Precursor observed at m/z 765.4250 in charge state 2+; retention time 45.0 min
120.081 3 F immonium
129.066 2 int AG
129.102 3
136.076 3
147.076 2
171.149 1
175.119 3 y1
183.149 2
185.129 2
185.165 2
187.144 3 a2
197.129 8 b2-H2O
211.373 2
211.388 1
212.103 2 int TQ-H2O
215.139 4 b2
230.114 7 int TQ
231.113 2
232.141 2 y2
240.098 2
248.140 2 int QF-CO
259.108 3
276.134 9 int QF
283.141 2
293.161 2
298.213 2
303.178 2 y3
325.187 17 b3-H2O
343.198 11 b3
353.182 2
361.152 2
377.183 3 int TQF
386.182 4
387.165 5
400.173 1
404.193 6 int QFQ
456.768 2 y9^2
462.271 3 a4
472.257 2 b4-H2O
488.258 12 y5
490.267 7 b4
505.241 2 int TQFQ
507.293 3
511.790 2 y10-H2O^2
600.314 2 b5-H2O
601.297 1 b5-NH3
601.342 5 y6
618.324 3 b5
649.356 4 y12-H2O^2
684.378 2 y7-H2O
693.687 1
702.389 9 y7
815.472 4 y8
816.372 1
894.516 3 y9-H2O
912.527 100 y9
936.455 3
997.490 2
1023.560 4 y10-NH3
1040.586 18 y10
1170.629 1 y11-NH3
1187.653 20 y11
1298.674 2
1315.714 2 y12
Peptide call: LTQFQPLTIGQAGR
Confidence: 0.99
Next best: nothing close
Mods: none
Matched intensity: 84%
Protein's organism: Synechocystis sp.
Neutral mass: 1528.835 Da
Stretches of unproven order: L1-T2, G10-Q11

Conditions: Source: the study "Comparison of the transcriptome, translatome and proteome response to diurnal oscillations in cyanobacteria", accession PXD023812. Species of origin: Synechocystis sp. PCC 6803 substr. GT-I. Sample details: strain: PCC 6803 substrain GT-I; material: cells; medium: BG-11; setting: turbidostat photobioreactor, artificial day-night light regime, 7% CO2. Enzyme used for proteolysis: trypsin. Which instrument and fragmentation? Q Exactive HF and HCD.